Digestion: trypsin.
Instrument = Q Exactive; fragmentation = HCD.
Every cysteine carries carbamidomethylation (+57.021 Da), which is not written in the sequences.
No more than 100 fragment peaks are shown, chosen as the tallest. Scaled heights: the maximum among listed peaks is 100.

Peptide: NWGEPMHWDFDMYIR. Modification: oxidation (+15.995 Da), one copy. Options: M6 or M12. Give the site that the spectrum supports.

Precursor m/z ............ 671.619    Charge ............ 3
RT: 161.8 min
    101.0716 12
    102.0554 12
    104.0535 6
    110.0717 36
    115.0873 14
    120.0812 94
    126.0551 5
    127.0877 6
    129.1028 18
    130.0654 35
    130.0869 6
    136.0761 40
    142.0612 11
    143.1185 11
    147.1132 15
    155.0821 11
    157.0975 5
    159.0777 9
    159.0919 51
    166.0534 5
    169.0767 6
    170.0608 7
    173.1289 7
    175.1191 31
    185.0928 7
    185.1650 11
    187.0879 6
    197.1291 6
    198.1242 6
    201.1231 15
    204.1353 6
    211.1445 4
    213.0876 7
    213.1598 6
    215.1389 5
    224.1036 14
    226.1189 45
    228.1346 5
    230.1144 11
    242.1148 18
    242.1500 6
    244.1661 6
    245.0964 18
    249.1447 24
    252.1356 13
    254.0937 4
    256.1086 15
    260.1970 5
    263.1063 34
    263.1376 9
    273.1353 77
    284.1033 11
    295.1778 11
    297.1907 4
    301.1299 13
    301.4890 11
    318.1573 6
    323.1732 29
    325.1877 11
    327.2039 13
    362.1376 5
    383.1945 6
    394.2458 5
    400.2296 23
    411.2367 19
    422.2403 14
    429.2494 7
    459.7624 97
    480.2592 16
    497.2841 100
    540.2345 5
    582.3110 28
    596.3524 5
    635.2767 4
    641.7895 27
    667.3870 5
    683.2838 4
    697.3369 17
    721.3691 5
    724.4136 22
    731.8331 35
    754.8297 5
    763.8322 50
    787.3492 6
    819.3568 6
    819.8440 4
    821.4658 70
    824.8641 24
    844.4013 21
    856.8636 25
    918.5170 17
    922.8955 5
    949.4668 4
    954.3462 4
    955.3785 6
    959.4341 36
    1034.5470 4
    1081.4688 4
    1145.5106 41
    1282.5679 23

The site turns out to be M6: NWGEPM(ox)HWDFDMYIR. ion(s): y_4 at 582.3110, y_7 at 959.4341 and y_8 at 1145.5106 | fits: M6 | does not fit: M12.

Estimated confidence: 0.99
What each peak is: 120.0812 is imm(F); 273.1353 is a_2; 159.0919 is imm(W); 763.8322 is y_11++; 1145.5106 is y_8; 136.0761 is imm(Y); 959.4341 is y_7; 110.0717 is imm(H); 731.8331 is y_11-CH4SO++; 175.1191 is y_1; 582.3110 is y_4; 641.7895 is y_9++; 856.8636 is y_13++; 824.8641 is y_13-CH4SO++; 1282.5679 is y_9; 844.4013 is y_6; 697.3369 is y_5; 301.1299 is b_2; 102.0554 is imm(E); 284.1033 is b_2-NH3; 104.0535 is imm(M); 754.8297 is y_11-H2O++; 819.8440 is y_12-NH3++